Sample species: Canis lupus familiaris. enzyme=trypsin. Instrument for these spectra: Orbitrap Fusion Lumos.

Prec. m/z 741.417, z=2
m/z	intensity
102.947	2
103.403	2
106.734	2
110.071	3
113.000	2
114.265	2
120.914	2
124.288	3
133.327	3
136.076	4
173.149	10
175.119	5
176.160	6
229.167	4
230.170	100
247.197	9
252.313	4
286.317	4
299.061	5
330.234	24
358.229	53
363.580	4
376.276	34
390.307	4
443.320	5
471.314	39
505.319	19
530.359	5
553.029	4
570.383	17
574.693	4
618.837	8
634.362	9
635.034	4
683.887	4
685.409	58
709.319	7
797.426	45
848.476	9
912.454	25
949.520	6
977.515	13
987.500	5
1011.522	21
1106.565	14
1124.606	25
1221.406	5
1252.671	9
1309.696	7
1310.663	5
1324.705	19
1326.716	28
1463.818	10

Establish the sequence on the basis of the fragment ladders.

The precursor, m/z 741.417 with charge state 2+, has neutral mass 1480.819 Da.

We read the y series from the C-terminus, starting from water plus a proton (19.018):
y1 376.276: +357.258 = K(+229.16)
y2 505.319: +129.043 = E
y3 634.362: +129.043 = E
y4 797.426: +163.064 = Y
y5 912.454: +115.028 = D
y6 1011.522: +99.068 = V
y7 1124.606: +113.084 = L/I
Delta (MH+ - last y): 357.22 = Q with the terminal +229.16

Reading from the N-terminal end, the b series starts at a proton (1.007):
b1 358.229: +357.222 = Q with the terminal +229.16
b2 471.314: +113.085 = L/I
b3 570.383: +99.069 = V
b4 685.409: +115.026 = D
b5 848.476: +163.067 = Y
b6 977.515: +129.039 = E
b7 1106.565: +129.050 = E
The last b ion falls 357.25 short of MH+ minus water, which corresponds to K(+229.16)

The matched peptide is [+229.1629]-QLVDYEEK[+229.1629], calculated mass 1480.818 Da. These steps cannot tell L from I.

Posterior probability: 99%
Peaks accounted for: 136.076 = immonium Y, 230.170 = tag ion, 330.234 = a1, 358.229 = b1, 376.276 = y1, 443.320 = a2, 471.314 = b2, 505.319 = y2, 570.383 = b3, 634.362 = y3, 685.409 = b4, 797.426 = y4, 848.476 = b5, 912.454 = y5, 949.520 = a6, 977.515 = b6, 1011.522 = y6, 1106.565 = b7, 1124.606 = y7